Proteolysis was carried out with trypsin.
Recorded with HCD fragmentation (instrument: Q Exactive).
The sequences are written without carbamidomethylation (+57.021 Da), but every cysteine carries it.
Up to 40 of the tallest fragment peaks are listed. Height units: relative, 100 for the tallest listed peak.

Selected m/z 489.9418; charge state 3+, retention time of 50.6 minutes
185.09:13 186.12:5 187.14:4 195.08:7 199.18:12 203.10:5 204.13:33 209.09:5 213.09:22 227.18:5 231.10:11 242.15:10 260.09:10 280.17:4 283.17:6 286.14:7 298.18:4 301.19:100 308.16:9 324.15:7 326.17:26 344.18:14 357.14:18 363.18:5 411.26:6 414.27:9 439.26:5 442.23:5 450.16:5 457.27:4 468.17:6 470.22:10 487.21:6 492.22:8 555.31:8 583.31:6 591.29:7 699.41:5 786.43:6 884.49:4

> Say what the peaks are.
m/z 204.13: y2
m/z 301.19: y3
m/z 414.27: y4
m/z 699.41: y7
m/z 786.43: y8
m/z 231.10: b2
m/z 344.18: b3
m/z 457.27: b4
m/z 186.12: y2-H2O
m/z 283.17: y3-H2O
m/z 213.09: b2-H2O
m/z 326.17: b3-H2O
m/z 439.26: b4-H2O
m/z 203.10: a2
m/z 185.09: internal PS
m/z 199.18: internal II-CO
m/z 227.18: internal II
m/z 242.15: internal IQ
m/z 260.09: internal SGD
m/z 286.14: internal GDL
m/z 357.14: internal PSGD
m/z 470.22: internal PSGDL
m/z 583.31: internal PSGDLL

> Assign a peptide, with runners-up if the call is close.
ETIIQPSGDLLPGK
ID confidence: confident

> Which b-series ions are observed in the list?
b2, b3 and b4.